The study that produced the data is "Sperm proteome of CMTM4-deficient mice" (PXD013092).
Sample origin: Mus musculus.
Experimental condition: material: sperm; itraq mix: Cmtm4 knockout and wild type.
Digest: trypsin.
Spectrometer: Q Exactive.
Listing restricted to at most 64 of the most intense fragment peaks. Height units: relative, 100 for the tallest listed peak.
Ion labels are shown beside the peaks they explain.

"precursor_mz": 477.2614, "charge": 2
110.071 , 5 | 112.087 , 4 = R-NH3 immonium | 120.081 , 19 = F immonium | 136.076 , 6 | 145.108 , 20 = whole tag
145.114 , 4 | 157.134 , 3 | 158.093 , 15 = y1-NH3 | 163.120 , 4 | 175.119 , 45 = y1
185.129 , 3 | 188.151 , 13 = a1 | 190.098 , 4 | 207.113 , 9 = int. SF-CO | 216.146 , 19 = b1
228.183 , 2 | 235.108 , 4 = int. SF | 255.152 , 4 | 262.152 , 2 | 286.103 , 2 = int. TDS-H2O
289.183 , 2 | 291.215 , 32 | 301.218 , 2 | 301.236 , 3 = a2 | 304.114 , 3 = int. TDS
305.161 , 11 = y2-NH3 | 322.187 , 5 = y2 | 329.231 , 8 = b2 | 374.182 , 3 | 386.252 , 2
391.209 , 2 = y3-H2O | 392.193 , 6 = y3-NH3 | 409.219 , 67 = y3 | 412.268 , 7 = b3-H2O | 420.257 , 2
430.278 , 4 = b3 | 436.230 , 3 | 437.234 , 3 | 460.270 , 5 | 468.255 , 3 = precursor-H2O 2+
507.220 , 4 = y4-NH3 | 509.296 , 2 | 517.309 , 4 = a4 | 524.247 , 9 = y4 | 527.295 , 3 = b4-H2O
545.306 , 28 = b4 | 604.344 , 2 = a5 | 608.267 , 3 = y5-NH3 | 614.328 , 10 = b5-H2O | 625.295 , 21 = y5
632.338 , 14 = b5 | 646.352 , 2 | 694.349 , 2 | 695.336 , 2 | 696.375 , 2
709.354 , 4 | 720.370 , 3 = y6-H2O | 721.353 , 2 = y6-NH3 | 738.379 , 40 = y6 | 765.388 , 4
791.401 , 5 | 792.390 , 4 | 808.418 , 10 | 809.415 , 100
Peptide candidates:
* [+144.1021]-ALTDSFR, secure
Formula: C39[13C]3H68N11[15N]O13; Cleavages seen: 6 of 6; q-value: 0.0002; Protein: Sorcin (Sri, Q6P069); Position in protein: 168-174; Neutral mass: 952.508 Da